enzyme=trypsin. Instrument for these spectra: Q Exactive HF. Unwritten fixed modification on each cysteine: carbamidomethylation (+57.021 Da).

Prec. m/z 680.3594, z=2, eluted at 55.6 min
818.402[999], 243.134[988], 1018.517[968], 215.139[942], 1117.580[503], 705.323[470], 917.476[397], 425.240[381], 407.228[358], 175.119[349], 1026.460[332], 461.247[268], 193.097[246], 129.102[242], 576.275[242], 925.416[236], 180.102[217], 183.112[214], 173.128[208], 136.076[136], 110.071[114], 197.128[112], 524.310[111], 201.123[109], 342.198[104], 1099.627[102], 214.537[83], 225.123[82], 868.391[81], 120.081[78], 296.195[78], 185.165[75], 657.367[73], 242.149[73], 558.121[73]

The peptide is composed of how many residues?
The peptide has 12 residues.

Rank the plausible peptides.
#1 ELVTVIEDQTGR, 99%

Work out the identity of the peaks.
internal VT-CO = 173.128 | y1 = 175.119 | internal VT-H2O = 183.112 | internal VT = 201.123 | a2 = 215.139 | b2-H2O = 225.123 | b2 = 243.134 | b3 = 342.198 | b4-H2O = 425.240 | y4 = 461.247 | b5-H2O = 524.310 | y5 = 576.275 | y6 = 705.323 | y7 = 818.402 | y8 = 917.476 | y9 = 1018.517 | y10 = 1117.580

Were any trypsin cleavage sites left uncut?
No site was missed.

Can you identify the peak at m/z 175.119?
The ion y1 accounts for m/z 175.119: the last residue (R), charge 1+.